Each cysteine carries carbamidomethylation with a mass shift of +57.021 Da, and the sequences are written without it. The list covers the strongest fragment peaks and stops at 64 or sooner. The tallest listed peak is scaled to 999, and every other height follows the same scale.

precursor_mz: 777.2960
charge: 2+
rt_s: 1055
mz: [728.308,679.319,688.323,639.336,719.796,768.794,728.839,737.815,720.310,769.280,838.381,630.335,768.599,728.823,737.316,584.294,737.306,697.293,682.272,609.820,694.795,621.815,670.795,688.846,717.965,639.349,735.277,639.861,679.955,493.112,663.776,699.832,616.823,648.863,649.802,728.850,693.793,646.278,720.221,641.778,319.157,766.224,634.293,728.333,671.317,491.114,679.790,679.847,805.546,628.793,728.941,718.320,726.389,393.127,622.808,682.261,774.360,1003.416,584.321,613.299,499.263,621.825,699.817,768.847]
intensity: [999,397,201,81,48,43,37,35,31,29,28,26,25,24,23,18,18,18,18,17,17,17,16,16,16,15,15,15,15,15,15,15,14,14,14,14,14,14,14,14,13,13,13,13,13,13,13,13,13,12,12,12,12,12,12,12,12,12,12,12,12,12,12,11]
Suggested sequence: S(ph)RS(ph)PQRPGWS(ph)R (0.35)
Measured neutral mass: 1552.577 Da
Fragment ions: 393.127 is b3-H3PO4; 491.114 is b3; 584.294 is y5-H3PO4; 682.272 is y5; 693.793 is y10^2; 728.308 is parent-H3PO4^2; 768.794 is parent-NH3^2; 838.381 is y6

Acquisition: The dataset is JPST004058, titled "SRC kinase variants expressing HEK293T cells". The sample comes from Homo sapiens. Sample conditions: strain: HEK293T; material: cell lysate; extract: TiO2 phosphopeptide enrichment; genotype: GFP only (control). Peptides were generated by digestion with trypsin.